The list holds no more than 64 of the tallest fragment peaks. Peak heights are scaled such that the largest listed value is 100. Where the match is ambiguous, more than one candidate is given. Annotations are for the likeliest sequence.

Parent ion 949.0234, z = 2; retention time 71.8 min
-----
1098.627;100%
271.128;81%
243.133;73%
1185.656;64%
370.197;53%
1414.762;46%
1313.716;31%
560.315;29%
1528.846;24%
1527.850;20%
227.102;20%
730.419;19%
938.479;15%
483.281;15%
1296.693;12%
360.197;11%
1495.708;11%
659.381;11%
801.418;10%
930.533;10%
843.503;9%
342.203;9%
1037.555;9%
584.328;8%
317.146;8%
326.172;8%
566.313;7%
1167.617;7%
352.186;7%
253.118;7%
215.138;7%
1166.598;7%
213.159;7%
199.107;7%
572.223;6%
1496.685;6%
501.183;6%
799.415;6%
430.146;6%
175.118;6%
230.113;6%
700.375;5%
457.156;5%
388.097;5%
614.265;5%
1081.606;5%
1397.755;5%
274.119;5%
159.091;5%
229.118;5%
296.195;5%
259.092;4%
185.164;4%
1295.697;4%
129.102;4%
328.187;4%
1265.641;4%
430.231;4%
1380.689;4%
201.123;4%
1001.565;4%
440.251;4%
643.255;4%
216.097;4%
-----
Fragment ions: 175.12 = y1 +R, 360.20 = y3 +GQ, 560.32 = y5 +SL, 659.38 = y6 +V, 730.42 = y7 +A, 843.50 = y8 +L, 930.53 = y9 +S, 1001.57 = y10 +A, 1098.63 = y11 +P, 1185.66 = y12 +S, 1313.72 = y13 +Q, 1414.76 = y14 +T, 1527.85 = y15 +L, 271.13 = b2 +[Acetyl]-DI, 370.20 = b3 +V, 483.28 = b4 +L, 584.33 = b5 +T, 799.42 = b7 +QS, 1167.62 = b11, 1081.61 = y11-NH3, 1295.70 = y13-H2O, 1296.69 = y13-NH3, 253.12 = b2-H2O, 352.19 = b3-H2O, 566.31 = b5-H2O, 243.13 = a2, 342.20 = a3, 185.16 = internal IV-CO, 201.12 = internal SL, 213.16 = internal IV, 215.14 = internal LT, 216.10 = internal QS, 230.11 = internal TQ, 317.15 = internal TQS, 430.23 = internal LTQS, 440.25 = internal PASLA, 1528.85 = y15 M+1
Peptide call: [Acetyl]-DIVLTQSPASLAVSLGQR
Confidence: high
Other possibilities: none in contention
Monoisotopic mass: 1896.0316 Da | Precursor mass error: +0.3 ppm | Bonds covered: 14 of 17 | Precursor neutral mass: 1896.032 Da
Probably co-isolated: DDPEVQFSWFVDDVEVHTAQTQPR (3+, m/z 949.10): 457.16 = b4, 700.38 = y6, 801.42 = y7, 938.48 = y8, 1380.69 = y12, 1495.71 = y13

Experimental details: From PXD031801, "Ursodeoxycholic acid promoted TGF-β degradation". The origin of the sample is Mus musculus. Digestion protease: trypsin. Setup: Orbitrap Fusion Lumos, HCD.